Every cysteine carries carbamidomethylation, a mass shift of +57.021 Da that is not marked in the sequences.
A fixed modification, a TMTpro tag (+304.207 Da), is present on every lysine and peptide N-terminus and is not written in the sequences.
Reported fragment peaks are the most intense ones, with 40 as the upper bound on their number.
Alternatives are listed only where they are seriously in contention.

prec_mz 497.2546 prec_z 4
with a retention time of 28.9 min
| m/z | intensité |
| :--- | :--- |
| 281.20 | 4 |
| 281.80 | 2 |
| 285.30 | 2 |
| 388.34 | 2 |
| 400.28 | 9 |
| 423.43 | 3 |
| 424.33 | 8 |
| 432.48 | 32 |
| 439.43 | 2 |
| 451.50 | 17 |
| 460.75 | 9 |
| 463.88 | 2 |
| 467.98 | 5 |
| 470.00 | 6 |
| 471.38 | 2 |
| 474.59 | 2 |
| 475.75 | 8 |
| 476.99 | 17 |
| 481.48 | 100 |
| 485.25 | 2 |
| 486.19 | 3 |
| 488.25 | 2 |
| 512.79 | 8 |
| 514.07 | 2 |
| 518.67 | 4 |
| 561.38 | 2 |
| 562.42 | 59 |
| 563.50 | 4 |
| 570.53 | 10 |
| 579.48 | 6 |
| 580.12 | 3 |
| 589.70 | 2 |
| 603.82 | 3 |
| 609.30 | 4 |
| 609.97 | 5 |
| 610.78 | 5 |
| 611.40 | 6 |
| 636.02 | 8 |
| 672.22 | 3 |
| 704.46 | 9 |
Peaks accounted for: y1 451.50, y5^2+ 481.48, b5^2+ or b9^3+ 512.79, b6^2+ 570.53, y2 579.48, b7^2+ 636.02, b8^2+ 704.46
Top candidate: RQCM(+15.99)QDMHQK
Match probability: 85%
Next best: RQCMQDM(+15.99)HQK 10%
Positional isomers that this scan does not fully resolve.
Modified residues: oxidation on M4 | Chemical formula: C68[13C]14H138N22[15N]4O24S3 | Calculated monoisotopic mass: 1984.9891 Da | Mass error: +0.1 ppm | Explained intensity: 41% | Bonds covered: 5 of 9 | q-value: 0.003 | Taxon: Mus musculus | Neutral mass: 1984.989 Da

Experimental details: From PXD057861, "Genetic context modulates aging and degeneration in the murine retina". Sample species: Mus musculus. Half retinas extracted in methanol:acetonitrile:water, protein pellets resolubilized, reduced, alkylated, trypsin digested, C18 cleaned, TMTpro 16-plex labelled with pooled carrier; nanoLC 180 min on Orbitrap Eclipse with FAIMS, SPS MS3 real-time search, positive mode. The sample: material: retina; mixed conditions: nine mouse strains at 4, 12 and 18 months, both sexes, plus pooled carrier channel. Enzyme used for proteolysis: trypsin. Acquisition details: instrument Orbitrap Eclipse, fragmentation CID. The fragment scans are low resolution (about ±0.5 m/z).